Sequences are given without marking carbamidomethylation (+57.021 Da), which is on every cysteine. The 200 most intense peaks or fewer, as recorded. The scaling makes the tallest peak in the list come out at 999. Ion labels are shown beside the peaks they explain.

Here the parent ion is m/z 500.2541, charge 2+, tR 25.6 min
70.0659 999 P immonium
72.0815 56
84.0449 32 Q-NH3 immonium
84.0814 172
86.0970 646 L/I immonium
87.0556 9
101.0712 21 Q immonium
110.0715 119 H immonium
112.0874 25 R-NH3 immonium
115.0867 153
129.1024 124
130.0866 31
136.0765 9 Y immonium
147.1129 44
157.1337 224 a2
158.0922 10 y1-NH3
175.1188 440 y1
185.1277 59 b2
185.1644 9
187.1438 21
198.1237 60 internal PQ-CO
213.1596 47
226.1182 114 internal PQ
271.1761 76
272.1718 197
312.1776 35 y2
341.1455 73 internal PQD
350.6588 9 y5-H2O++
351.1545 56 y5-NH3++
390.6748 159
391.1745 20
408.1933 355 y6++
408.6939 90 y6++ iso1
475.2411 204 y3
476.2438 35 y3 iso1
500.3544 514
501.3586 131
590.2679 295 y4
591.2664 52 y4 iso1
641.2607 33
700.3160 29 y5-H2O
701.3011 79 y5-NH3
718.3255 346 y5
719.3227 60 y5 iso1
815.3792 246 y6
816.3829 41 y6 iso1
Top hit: LAPQDYHR (prob. 0.99)
Elemental formula: C44H66N14O13 | Theoretical neutral mass: 998.4934 Da | Mass error: +0.3 ppm | Cleavages seen: 6 of 7 | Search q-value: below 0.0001 | Observed mass: 998.494 Da

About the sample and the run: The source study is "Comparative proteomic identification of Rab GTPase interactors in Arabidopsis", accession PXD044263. Sample from Arabidopsis thaliana. Sample conditions: strain: Col-0; material: roots; treatment: naphthyl acetic acid; dose: 5 µM; time: 3 days after treatment (17 days growth); medium: 0.3x Murashige and Skoog, 1% sucrose, liquid; extract: anti-GFP co-immunoprecipitation of crosslinked microsomes. Digest: trypsin. For these measurements the instrument was Q Exactive.